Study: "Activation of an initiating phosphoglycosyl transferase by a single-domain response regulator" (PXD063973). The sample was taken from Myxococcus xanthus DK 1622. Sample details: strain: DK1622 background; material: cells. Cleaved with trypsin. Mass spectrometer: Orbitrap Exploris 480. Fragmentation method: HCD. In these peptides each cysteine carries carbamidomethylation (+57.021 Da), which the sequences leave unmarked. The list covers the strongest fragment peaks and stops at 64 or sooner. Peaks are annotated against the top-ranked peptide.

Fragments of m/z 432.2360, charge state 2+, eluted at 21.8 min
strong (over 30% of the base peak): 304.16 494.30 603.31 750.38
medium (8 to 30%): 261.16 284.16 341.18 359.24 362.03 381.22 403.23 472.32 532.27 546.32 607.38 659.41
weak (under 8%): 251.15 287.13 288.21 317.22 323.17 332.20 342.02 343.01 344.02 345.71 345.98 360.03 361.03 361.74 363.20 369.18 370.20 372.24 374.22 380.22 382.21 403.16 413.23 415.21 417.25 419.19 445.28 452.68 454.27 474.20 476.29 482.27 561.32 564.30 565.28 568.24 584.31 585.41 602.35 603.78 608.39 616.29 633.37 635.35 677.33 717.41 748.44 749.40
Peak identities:
304.16: y2 +ER
419.19: y3 +D
532.27: y4 +L
603.31: y5 +A
750.38: y6 +F
261.16: b2 +IF
332.20: b3 +A
445.28: b4 +L
287.13: y2-NH3
Top hit: IFALDER
Confidence: 99%
Modifications: none
Formula: C39H62N10O12
Share of listed intensity explained: 41%
Cleavages seen: 5 of 6
Protein match: Methyl-accepting chemotaxis protein (MCP) signaling domain (MXAN_3453, Q1D6S3)
Location: 543-549
Organism: Myxococcus xanthus
Order not fixed by the main ion series: E6-R7